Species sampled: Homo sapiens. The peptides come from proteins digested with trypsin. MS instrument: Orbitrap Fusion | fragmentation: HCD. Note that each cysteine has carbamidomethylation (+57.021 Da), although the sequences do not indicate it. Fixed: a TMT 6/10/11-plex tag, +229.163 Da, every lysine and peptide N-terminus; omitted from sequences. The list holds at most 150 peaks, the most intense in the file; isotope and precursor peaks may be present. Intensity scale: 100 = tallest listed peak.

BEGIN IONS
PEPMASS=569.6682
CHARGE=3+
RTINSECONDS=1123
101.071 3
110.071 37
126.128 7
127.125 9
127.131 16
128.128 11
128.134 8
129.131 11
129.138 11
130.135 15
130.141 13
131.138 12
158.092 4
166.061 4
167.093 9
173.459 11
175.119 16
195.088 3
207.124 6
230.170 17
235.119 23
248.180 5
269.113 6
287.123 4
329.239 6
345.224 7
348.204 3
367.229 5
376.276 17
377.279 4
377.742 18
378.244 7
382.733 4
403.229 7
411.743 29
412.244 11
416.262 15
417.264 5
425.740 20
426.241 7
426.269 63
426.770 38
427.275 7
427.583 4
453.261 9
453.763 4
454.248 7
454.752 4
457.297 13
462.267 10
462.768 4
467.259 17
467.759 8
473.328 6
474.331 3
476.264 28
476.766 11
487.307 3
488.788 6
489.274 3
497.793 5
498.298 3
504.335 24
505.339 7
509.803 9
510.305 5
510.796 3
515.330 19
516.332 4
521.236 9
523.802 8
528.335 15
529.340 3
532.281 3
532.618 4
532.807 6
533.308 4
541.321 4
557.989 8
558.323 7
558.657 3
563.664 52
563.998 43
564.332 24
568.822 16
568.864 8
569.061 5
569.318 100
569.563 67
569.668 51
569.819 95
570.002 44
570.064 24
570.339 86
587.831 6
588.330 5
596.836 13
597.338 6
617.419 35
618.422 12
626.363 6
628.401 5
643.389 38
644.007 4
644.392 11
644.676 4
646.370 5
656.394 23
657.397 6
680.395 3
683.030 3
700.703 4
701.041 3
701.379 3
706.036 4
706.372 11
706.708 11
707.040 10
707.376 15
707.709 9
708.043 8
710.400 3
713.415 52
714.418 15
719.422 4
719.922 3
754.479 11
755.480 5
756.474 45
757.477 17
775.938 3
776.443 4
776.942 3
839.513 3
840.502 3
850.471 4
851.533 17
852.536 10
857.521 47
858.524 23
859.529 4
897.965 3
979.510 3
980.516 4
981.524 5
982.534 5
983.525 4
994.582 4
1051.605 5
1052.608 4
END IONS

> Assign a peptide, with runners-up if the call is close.
VQAQGHTLQVAGLR (99%)

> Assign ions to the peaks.
101.07  Imm-Q
110.07  Imm-H
126.13  reporter ion
127.13  reporter ion
127.13  reporter ion
128.13  reporter ion
128.13  reporter ion
129.13  reporter ion
129.14  reporter ion
130.14  reporter ion
130.14  reporter ion
131.14  reporter ion
158.09  y(1)-17
167.09  int. GH-28
175.12  y(1)
195.09  int. GH
230.17  tag ion
329.24  b(1)
345.22  y(3)
416.26  y(4)
417.26  y(4) M+1
425.74  b(6)^2+
426.24  b(6)^2+ M+1
457.30  b(2)
467.26  b(7)-18^2+
467.76  b(7)-18^2+ M+1
476.26  b(7)^2+
476.77  b(7)^2+ M+1
488.79  y(9)-18^2+
497.79  y(9)^2+
498.30  y(9)^2+ M+1
515.33  y(5)
516.33  y(5) M+1
523.80  b(8)-18^2+
528.34  b(3)
529.34  b(3) M+1
532.81  b(8)^2+
533.31  b(8)^2+ M+1
563.66  precursor-18^3+
564.00  precursor-18^3+ M+1
564.33  precursor-18^3+ M+2
569.67  precursor^3+
570.00  precursor^3+ M+1
570.34  precursor^3+ M+2
587.83  b(9)-18^2+
588.33  b(9)-18^2+ M+1
596.84  b(9)^2+
597.34  b(9)^2+ M+1
626.36  y(6)-17
628.40  a(4)
643.39  y(6)
644.39  y(6) M+1
646.37  b(10)^2+
656.39  b(4)
657.40  b(4) M+1
710.40  b(12)^2+
713.42  b(5)
714.42  b(5) M+1
756.47  y(7)
757.48  y(7) M+1
839.51  y(8)-18
840.50  y(8)-17
850.47  b(6)
857.52  y(8)
858.52  y(8) M+1
859.53  y(8) M+2
994.58  y(9)
1051.61  y(10)
1052.61  y(10) M+1

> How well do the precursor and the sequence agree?
The calculated m/z is 569.6670, so the error is +2.2 ppm.

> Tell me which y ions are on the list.
y1, y3, y4, y5, y6, y7, y8, y9 and y10.

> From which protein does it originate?
Aldehyde dehydrogenase family 16 member A1 (ALDH16A1, Q8IZ83), residues 638 to 651.

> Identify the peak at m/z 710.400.
The peak at m/z 710.400 is b(12)^2+: the first 12 residues (VQAQGHTLQVAG), charge 2+.